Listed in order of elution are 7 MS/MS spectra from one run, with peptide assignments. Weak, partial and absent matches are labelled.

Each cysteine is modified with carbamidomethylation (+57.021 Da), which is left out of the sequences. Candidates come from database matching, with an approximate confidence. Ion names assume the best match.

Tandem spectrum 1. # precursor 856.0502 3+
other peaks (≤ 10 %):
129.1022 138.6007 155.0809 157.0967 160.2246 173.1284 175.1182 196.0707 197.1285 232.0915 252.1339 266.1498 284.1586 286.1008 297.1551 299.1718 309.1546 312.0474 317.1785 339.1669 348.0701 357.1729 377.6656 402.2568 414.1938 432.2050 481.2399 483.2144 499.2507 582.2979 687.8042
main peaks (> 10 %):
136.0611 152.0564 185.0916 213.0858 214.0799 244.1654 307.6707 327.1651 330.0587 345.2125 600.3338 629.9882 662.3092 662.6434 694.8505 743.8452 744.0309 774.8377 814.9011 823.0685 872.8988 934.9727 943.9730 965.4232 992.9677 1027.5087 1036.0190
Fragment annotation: y2 (244.1654); y3 (345.2125); y6 (600.3338); y13++ (687.8042); y15++ (774.8377); y17++ (872.8988); b3 (232.0915); b5 (432.2050); y1-H2O (129.1022); b3-H2O (214.0799); b4-H2O (327.1651); b5-H2O (414.1938)
Possible peptides:
- GSSLSSESSPVSSPATNHSS[Phospho]PASTPK - 0.60
- GSSLSSESSPVSSPATNHS[Phospho]SPASTPK - 0.25
The doubt is over which residue is modified.
Organism: Homo sapiens; Measured neutral mass: 2565.129 Da

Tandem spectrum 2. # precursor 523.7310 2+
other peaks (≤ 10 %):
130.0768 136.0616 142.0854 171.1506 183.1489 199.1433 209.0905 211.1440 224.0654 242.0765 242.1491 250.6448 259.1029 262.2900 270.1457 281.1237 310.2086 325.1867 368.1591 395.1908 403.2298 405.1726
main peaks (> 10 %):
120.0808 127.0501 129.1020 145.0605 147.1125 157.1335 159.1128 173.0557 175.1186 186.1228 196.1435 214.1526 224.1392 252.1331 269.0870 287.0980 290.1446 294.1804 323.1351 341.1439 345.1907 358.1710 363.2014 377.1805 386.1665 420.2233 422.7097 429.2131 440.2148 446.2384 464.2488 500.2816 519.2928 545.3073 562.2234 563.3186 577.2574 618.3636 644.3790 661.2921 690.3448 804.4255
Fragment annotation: y1 (147.1125); y2 (294.1804); y4 (562.2234); y5 (661.2921); b2 (173.0557); b3 (287.0980); b4 (386.1665); y1-H2O (129.1020); y3-H3PO4 (363.2014); y4-H3PO4 (464.2488); y5-H3PO4 (563.3186); b3-H2O (269.0870); b4-H2O (368.1591); a2 (145.0605); a3 (259.1029); a4 (358.1710); imm(F) (120.0808)
Possible peptides:
- DGNVVTS[Phospho]FK - 0.95
Modified residues: phosphorylation on S7; Organism: Homo sapiens; Measured neutral mass: 1045.447 Da

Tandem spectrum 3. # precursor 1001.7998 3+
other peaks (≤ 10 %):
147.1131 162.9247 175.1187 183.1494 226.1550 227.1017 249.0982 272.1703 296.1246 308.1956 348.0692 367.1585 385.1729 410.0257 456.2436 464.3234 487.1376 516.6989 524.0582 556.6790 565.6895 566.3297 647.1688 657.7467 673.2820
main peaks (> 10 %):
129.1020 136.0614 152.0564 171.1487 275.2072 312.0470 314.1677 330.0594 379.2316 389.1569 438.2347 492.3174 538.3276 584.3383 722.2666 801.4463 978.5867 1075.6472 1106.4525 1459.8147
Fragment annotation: y1 (147.1131); y2 (275.2072); y5 (584.3383); y9 (978.5867); y10 (1075.6472); y10++ (538.3276); y14 (1459.8147); b2 (249.0982); b4 (487.1376); b5 (647.1688); b10++ (565.6895); b12++ (657.7467); b13++ (722.2666); y1-H2O (129.1020); y5-H2O (566.3297); b4-H3PO4 (389.1569); b10-H3PO4++ (516.6989); b10-H2O++ (556.6790); b13-H3PO4++ (673.2820); int PE (227.1017); int PPI (308.1956); int IAE (314.1677); int APPI (379.2316); int PESA (385.1729); int PPDK (438.2347); int PPIAL (492.3174)
Possible peptides:
- [Gln->pyro-Glu]-QHS[Phospho]ACASTSHIAETPESAPPIALPPDKK - 0.60
- [Gln->pyro-Glu]-QHSACASTS[Phospho]HIAETPESAPPIALPPDKK - 0.10
- [Gln->pyro-Glu]-QHSACAS[Phospho]TSHIAETPESAPPIALPPDKK - 0.10
- [Gln->pyro-Glu]-QHSACAST[Phospho]SHIAETPESAPPIALPPDKK - 0.05
The doubt is over which residue is modified.
Organism: Homo sapiens; Measured neutral mass: 3002.378 Da

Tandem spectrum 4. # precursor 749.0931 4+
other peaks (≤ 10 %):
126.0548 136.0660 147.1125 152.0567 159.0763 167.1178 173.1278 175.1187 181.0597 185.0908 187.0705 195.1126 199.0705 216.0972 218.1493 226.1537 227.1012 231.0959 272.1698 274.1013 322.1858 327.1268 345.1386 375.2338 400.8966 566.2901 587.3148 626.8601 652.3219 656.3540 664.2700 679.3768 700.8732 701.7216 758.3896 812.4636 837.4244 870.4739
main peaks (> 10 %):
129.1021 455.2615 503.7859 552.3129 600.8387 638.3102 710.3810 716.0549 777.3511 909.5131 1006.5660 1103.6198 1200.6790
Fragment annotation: y1 (175.1187); y3 (375.2338); y5 (587.3148); y7 (812.4636); y8 (909.5131); y8++ (455.2615); y9 (1006.5660); y9++ (503.7859); y10 (1103.6198); y10++ (552.3129); y11 (1200.6790); y11++ (600.8387); y11+++ (400.8966); y13++ (700.8732); y14++ (758.3896); y16++ (837.4244); y12-H2O++ (656.3540); b6-H3PO4 (664.2700); b7-H3PO4 (777.3511); int SA (159.0763); int PP-CO (167.1178); int AD (187.0705); int PP (195.1126); int SQ (216.0972); int PK (226.1537); int EP (227.1012); int TE (231.0959); int SAD (274.1013); int ESQ-H2O (327.1268); int ESQ (345.1386)
Possible peptides:
- S[Phospho]KGS[Phospho]LEITESQSADAEPPPPPKPDLSR - 0.90
Modified residues: phosphorylation on S1 and phosphorylation on S4; Organism: Homo sapiens; Measured neutral mass: 2992.343 Da

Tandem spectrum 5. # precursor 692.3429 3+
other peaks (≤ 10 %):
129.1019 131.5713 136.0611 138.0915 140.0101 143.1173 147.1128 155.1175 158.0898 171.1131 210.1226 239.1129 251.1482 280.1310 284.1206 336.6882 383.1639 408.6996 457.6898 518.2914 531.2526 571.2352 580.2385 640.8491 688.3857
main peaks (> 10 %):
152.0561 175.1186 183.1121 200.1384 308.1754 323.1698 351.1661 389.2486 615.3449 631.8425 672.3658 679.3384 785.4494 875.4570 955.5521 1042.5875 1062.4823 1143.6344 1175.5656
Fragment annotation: y1 (175.1186); y3 (389.2486); y4 (518.2914); y5 (615.3449); y5++ (308.1754); y6 (672.3658); y6++ (336.6882); y7 (785.4494); y9 (955.5521); y10 (1042.5875); y11 (1143.6344); y12++ (640.8491); y1-NH3 (158.0898); y12-H2O++ (631.8425); y13-H2O++ (688.3857); y17-H3PO4++ (875.4570); b2-H2O (210.1226); b8-H2O++ (457.6898); b11-H2O++ (580.2385); a2 (200.1384); int GI-CO (143.1173); int GI (171.1131); int HT (239.1129); int LH (251.1482); int HTSG (383.1639)
Possible peptides:
- QVS[Phospho]ASELHTSGILGPETLR - 0.50
- QVSAS[Phospho]ELHTSGILGPETLR - 0.45
The doubt is over which residue is modified.
Organism: Homo sapiens; Measured neutral mass: 2074.007 Da

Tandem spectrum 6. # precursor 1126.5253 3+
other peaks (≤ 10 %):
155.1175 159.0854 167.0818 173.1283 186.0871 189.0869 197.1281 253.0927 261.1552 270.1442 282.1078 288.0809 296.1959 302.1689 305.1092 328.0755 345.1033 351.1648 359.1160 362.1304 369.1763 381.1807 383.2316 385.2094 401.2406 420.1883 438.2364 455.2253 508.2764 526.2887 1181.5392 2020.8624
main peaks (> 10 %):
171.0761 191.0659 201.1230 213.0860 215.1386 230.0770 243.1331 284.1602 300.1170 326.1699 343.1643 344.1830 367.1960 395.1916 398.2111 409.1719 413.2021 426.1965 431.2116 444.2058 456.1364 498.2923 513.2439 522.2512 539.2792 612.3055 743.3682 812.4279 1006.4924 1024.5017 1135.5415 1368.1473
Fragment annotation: y2 (261.1552); y3 (398.2111); y4 (513.2439); y5 (612.3055); y7 (812.4279); y9 (1024.5017); y17 (2020.8624); y20++ (1181.5392); b2 (243.1331); b3 (344.1830); b4 (431.2116); y3-NH3 (381.1807); y8-H2O++ (455.2253); y9-H2O (1006.4924); y10-NH3 (1135.5415); b3-H2O (326.1699); b4-H2O (413.2021); b5-H2O (526.2887); a2 (215.1386); int TS-H2O (171.0761); int SI-CO (173.1283); int GQ (186.0871); int TS (189.0869); int SI (201.1230); int PD (213.0860); int DH (253.0927); int PDS-H2O (282.1078); int TSI-H2O (284.1602); int PDS (300.1170); int TSI (302.1689); int STVI (401.2406)
Possible peptides:
- IETSIGQSTVIIDLTEDS[Phospho]NEQPDSLVDHNK - 0.65
- IETSIGQSTVIIDLT[Phospho]EDSNEQPDSLVDHNK - 0.20
The doubt is over which residue is modified.
Organism: Homo sapiens; Measured neutral mass: 3376.554 Da

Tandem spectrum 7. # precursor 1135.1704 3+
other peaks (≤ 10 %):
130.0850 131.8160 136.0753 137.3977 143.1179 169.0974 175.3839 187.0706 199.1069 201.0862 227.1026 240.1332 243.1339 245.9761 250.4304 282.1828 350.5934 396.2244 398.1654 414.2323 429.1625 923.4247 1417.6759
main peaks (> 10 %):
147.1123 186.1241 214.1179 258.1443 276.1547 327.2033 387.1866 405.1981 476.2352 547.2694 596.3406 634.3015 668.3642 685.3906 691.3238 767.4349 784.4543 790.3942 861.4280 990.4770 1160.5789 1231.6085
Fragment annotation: y1 (147.1123); y2 (276.1547); y3 (405.1981); y4 (476.2352); y5 (547.2694); y6 (634.3015); y7 (691.3238); y8 (790.3942); y9 (861.4280); y10 (990.4770); y12 (1160.5789); y13 (1231.6085); y15 (1417.6759); y19++ (923.4247); b2 (214.1179); b3 (327.2033); b4 (414.2323); b7 (685.3906); b8 (784.4543); y1-NH3 (130.0850); y2-H2O (258.1443); y3-H2O (387.1866); b4-H2O (396.2244); b6-H2O (596.3406); b7-NH3 (668.3642); b8-NH3 (767.4349); a2 (186.1241); int GE (187.0706); int EP-CO (199.1069); int AE (201.0862); int EP (227.1026); int IE (243.1339); int PESD (429.1625); imm(Y) (136.0753)
Possible peptides:
- NVLSSLAVYAEDS[Phospho]EPESDGEAGIEAVGSAAEEK - 0.85
- NVLSSLAVY[Phospho]AEDSEPESDGEAGIEAVGSAAEEK - 0.05
- NVLSSLAVYAEDSEPES[Phospho]DGEAGIEAVGSAAEEK - 0.05
The doubt is over which residue is modified.
Modified residues: phosphorylation on S13; Organism: Homo sapiens; Measured neutral mass: 3402.489 Da

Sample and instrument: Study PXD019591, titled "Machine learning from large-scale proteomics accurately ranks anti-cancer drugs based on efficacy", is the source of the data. The sample was prepared from Homo sapiens. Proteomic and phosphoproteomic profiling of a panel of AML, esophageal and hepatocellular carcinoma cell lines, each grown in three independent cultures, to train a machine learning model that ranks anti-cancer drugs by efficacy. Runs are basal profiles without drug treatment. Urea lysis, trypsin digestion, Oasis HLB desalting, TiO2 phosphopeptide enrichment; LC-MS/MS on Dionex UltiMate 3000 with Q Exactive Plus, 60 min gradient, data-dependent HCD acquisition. Recorded for this sample: material: cancer cell line. Peptides were produced with trypsin as the protease. The experiment used Q Exactive Plus as its mass spectrometer.